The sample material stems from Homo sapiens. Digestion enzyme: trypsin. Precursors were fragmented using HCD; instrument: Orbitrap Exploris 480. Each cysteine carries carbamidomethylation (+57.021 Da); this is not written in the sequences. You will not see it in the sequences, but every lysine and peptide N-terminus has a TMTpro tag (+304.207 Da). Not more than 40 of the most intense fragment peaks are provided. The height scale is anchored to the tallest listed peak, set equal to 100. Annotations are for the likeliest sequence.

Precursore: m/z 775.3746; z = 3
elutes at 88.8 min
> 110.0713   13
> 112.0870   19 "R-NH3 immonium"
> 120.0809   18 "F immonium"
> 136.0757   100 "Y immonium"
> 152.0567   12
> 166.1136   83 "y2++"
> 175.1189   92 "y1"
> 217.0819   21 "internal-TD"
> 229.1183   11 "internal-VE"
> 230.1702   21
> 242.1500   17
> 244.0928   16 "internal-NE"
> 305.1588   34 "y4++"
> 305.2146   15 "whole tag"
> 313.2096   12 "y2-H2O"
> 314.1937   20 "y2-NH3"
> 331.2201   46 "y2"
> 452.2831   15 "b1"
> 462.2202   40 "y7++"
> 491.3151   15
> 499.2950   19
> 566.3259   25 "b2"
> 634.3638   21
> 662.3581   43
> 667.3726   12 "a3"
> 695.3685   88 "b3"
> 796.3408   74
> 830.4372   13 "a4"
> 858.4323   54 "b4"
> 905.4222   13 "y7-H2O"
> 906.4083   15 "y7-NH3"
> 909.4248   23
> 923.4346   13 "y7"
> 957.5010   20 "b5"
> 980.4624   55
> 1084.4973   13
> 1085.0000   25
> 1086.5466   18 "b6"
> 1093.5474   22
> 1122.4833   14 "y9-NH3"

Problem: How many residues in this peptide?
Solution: It contains 16 residues.

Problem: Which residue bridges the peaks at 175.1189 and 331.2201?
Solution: With a residue mass of 156.1011, arginine (R) matches the gap of 156.1012.

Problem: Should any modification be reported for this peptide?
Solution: Modifications to report: none.

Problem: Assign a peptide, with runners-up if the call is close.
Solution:
- FNEYVEVTDAQDYDRR [99%]

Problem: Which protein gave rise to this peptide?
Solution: Phosphatase and actin regulator 4 (PHACTR4, Q8IZ21), residues 644 to 659.

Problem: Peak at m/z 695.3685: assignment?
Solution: At m/z 695.3685: b3, corresponding to the first 3 residues (FNE), charge 1+.

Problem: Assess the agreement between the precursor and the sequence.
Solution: Calc. m/z 775.3753, error -0.9 ppm.